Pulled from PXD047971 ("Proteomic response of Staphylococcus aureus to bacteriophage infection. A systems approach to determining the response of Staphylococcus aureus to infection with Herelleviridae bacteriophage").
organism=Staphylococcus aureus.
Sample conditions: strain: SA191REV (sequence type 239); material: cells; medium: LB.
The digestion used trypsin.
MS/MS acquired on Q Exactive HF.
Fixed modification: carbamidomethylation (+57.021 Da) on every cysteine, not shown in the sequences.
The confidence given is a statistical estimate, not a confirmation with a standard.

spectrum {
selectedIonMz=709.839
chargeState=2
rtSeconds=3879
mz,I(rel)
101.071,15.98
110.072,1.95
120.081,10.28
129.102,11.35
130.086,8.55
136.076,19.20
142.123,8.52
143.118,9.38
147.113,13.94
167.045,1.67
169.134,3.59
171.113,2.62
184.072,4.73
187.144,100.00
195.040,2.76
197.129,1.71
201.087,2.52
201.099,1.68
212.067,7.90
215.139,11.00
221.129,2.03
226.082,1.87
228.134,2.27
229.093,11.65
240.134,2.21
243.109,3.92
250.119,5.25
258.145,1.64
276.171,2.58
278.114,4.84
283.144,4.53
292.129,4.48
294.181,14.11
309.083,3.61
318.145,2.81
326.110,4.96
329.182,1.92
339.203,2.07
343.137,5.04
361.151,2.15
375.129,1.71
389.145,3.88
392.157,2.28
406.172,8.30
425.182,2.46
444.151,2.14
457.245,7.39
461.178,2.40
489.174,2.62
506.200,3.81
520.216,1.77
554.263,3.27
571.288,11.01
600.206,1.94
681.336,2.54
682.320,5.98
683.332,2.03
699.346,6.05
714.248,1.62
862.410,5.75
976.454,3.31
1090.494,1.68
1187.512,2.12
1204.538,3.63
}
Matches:
1) TINNNYQNYFK | 0.99
PTMs: none; Explained intensity: 77%; Backbone bonds with an ion: 9 of 10; Protein match: Ribosomal RNA small subunit methyltransferase A (rsmA, Q932G1); Protein positions: 240-250; Measured neutral mass: 1417.663 Da
Fragment assignments:
101.07 imm(Q)
120.08 imm(F)
129.10 y1-H2O
130.09 y1-NH3
136.08 imm(Y)
147.11 y1
187.14 a2
197.13 b2-H2O
201.10 internal-NN-CO
215.14 b2
228.13 internal-IN
229.09 internal-NN
243.11 internal-QN
250.12 internal-NY-CO
276.17 y2-H2O
278.11 internal-NY
292.13 internal-YQ
294.18 y2
329.18 b3
343.14 internal-NNN
392.16 internal-NNY
406.17 internal-NYQ
425.18 internal-NYF
457.25 y3
506.20 internal-NNNY
520.22 internal-NNYQ
554.26 y4-NH3
571.29 y4
682.32 y5-NH3
699.35 y5
862.41 y6
976.45 y7
1090.49 y8
1187.51 y9-NH3
1204.54 y9